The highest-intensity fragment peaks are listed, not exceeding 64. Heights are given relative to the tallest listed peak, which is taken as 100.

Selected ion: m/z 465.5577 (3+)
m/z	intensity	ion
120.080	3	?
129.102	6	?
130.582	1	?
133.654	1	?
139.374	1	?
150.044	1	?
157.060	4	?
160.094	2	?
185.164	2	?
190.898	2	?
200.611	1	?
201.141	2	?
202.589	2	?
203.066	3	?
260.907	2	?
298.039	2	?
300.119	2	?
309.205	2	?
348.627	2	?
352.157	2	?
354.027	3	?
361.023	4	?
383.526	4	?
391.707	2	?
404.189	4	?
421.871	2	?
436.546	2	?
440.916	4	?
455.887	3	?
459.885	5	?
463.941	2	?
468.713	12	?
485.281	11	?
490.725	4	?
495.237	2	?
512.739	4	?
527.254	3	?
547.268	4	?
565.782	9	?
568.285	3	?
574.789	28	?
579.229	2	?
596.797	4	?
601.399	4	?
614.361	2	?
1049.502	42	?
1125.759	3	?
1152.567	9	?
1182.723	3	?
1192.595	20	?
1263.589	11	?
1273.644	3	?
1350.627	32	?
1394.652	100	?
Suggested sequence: unassigned
Precursor neutral mass: 1393.651 Da

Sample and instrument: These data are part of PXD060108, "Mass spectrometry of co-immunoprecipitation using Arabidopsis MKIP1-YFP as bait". The sample was taken from Arabidopsis thaliana. Conditions of this sample: strain: Col-0; extract: anti-YFP co-immunoprecipitate. Peptides were generated by digestion with trypsin. The instrument used was Q Exactive. Fragment m/z values are singly charged equivalents where a charge could be assigned, and as recorded otherwise.